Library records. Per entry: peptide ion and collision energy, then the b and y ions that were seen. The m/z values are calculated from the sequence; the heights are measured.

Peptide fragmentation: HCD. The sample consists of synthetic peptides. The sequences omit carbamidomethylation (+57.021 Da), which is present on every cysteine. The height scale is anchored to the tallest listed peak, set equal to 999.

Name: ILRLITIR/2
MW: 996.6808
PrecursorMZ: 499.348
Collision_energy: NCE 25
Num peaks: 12
175.119 999 y1
227.175 156 b2
288.203 71 y2
383.277 109 b3
386.264 89 y6 2+
389.251 60 y3
442.806 47 y7 2+
502.335 87 y4
609.445 76 b5
615.419 230 y5
710.492 166 b6
823.576 503 b7

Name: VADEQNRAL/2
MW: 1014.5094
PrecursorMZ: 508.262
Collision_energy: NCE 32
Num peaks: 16
132.102 25 y1
171.113 289 b2
203.139 21 y2
286.140 102 b3
359.240 41 y3
407.196 17 b7 2+
415.182 13 b4
442.715 9 b8 2+
473.283 160 y4
543.241 11 b5
601.342 305 y5
730.384 340 y6
813.385 20 b7
845.411 999 y7
884.422 11 b8
916.448 648 y8

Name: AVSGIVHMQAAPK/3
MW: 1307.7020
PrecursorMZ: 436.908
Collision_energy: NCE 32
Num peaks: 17
147.113 294 y1
171.113 412 b2
244.166 999 y2
258.145 409 b3
315.203 109 y3
332.692 18 b7 2+
386.240 66 y4
391.703 480 y7 2+
441.237 260 y8 2+
497.779 42 y9 2+
514.298 122 y5
526.289 113 y10 2+
569.805 391 y11 2+
619.340 22 y12 2+
645.339 368 y6
782.398 458 y7
881.466 185 y8

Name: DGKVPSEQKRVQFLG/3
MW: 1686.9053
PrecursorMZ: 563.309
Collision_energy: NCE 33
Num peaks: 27
173.056 55 b2
189.123 309 y2
292.656 14 b6 2+
301.151 480 b3
336.192 44 y3
357.177 26 b7 2+
400.219 999 b4
421.206 18 b8 2+
488.290 42 y8 2+
497.272 40 b5
552.812 16 y9 2+
563.304 841 b10 2+
563.319 841 y5
584.304 45 b6
596.328 66 y10 2+
612.838 41 b11 2+
644.854 859 y11 2+
676.868 200 b12 2+
694.388 326 y12 2+
713.346 77 b7
719.420 57 y6
750.402 271 b13 2+
758.436 21 y13 2+
786.946 23 y14 2+
847.515 52 y7
975.573 27 y8
1191.648 11 y10